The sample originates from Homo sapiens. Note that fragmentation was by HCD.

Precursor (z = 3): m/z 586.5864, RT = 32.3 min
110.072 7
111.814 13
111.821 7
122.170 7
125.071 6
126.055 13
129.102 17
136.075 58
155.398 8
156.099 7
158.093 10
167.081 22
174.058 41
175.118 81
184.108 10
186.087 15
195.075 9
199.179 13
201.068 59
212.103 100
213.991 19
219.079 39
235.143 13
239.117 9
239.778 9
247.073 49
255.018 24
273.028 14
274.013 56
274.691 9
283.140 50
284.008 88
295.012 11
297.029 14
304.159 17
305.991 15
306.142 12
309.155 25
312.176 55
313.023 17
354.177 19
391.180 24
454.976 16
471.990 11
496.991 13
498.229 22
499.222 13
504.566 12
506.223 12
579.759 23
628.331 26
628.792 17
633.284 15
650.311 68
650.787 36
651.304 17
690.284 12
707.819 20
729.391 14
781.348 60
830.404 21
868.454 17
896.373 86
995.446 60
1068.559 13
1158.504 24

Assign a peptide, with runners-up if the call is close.
MDPNAAYVN(+0.98)MSNHHR
Posterior probability: 99%
Other contenders: none in contention

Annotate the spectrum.
mz,ion
110.072,imm(H)
136.075,imm(Y)
158.093,y1-NH3
175.118,y1
184.108,int(PN-CO)
186.087,int(NA)
212.103,int(PN)
219.079,a2
247.073,b2
283.140,int(PNA)
306.142,int(AAY)
312.176,y2
354.177,int(PNAA)
391.180,y6(2+)
498.229,y8(2+)
504.566,y13(3+)
579.759,y9(2+)
633.284,y5-NH3
650.311,y5
650.787,y11(2+)
707.819,y12(2+)
781.348,y6
896.373,y7
995.446,y8
1158.504,y9